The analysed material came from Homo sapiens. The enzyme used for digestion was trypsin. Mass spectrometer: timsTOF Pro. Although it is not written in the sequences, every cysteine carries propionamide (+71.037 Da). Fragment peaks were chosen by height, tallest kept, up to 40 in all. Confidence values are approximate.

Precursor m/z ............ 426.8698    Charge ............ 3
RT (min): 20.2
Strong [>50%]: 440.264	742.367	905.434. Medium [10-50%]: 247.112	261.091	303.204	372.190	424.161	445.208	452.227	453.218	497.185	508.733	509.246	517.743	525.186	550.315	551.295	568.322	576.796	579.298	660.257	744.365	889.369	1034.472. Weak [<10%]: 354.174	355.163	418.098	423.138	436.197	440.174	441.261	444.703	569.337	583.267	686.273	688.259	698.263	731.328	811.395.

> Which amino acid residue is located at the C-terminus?
Lysine, K.

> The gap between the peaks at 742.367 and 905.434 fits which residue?
The observed gap, 163.067, agrees with the residue mass of tyrosine (Y), 163.063.

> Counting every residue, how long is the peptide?
A total of 10 residues.

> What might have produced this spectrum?
LMEYCQHGVK - firm, 99%

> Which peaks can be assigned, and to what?
internal ME (261.09), y3 (303.20), internal CQH (440.17), y4 (440.26), y7-NH3^2 (444.70), y7^2 (453.22), y8-H2O^2 (508.73), y8^2 (517.74), y5-NH3 (551.30), y5 (568.32), y9^2 (583.27), y6 (742.37), y7 (905.43), y8 (1034.47)